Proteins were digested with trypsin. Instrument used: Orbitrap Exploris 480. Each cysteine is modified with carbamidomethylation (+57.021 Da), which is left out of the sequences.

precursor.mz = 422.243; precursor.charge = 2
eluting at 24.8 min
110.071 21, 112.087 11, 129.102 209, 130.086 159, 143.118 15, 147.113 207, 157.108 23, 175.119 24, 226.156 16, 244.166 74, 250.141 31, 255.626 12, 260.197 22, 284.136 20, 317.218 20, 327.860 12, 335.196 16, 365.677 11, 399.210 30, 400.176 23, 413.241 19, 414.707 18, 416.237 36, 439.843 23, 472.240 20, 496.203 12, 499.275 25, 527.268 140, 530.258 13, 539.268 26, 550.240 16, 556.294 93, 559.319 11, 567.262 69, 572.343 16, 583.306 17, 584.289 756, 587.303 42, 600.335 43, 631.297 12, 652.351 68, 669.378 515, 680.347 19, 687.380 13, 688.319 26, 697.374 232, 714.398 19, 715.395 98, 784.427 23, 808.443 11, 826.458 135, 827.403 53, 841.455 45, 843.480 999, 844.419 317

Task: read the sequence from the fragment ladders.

Neutral mass 842.471 Da (precursor m/z 422.243, 2+).

Start at 19.018 (water plus a proton) and follow the y series from the C-terminus:
y1 147.113: +128.095 = K
y2 260.197: +113.084 = L/I
y3 317.218: +57.021 = G
y 559.319: +242.101 = a gap that could be N + Q
y 687.380: +128.061 = Q
From the last y ion to the intact peptide (MH+): 156.10 = R

b series, N-terminal end first, starting from the mass of a proton (1.007):
b 399.210: +398.203 = residues not identified by this step
b 527.268: +128.058 = Q
b 584.289: +57.021 = G
b 697.374: +113.085 = L/I
Last b ion to whole peptide (MH+, less water): 128.09 = K

b 399.210 plus y 559.319 differs from the neutral mass plus two protons by 114.04 = tentatively N, or G + G

The steps fix RQ[114.04]QGLK, where a mass stands for residues that they leave open. Each L may be isoleucine.

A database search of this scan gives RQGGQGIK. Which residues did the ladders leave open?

114.04: GG, 114.043 by calculation
Its calculated mass is 842.472 Da, and the precursor gives 842.471.

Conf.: 0.99
Fragment assignments:
ion	m/z
immonium R-NH3	112.087
y_1-H2O	129.102
y_1-NH3	130.086
y_1	147.113
b_5-NH3^2+	255.626
y_2	260.197
b_6-NH3^2+	284.136
y_3	317.218
b_4	399.210
prec-H2O^2+	413.241
a_5	499.275
b_5	527.268
a_6	556.294
y_6	559.319
b_6-NH3	567.262
b_6	584.289
a_7	669.378
b_7-NH3	680.347
y_7	687.380
b_7	697.374
prec	843.480